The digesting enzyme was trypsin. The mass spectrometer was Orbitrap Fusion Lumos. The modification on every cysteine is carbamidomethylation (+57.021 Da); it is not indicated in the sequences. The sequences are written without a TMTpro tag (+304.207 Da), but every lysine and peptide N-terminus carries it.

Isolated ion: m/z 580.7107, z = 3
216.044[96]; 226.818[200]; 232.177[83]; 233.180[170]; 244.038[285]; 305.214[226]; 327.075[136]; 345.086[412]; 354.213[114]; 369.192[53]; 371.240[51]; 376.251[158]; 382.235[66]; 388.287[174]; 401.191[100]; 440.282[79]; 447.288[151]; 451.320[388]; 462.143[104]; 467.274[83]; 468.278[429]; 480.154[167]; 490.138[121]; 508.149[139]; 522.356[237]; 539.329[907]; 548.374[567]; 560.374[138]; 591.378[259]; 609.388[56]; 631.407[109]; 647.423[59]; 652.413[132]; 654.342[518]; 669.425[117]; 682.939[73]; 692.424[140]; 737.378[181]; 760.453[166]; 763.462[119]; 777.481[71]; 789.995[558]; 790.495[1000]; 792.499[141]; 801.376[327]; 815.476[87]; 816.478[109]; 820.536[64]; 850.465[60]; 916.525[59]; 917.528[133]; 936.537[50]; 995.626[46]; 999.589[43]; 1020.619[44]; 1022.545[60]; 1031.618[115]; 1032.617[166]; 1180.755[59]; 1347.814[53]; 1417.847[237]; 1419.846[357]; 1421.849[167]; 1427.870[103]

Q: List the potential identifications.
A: AALAEKPK [0.99]

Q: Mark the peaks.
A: 451.32: y1; 548.37: y2; 1180.76: y5; 647.42: y6++; 682.94: y7++; 376.25: b1; 447.29: b2; 560.37: b3; 631.41: b4; 760.45: b5; 305.21: intact tag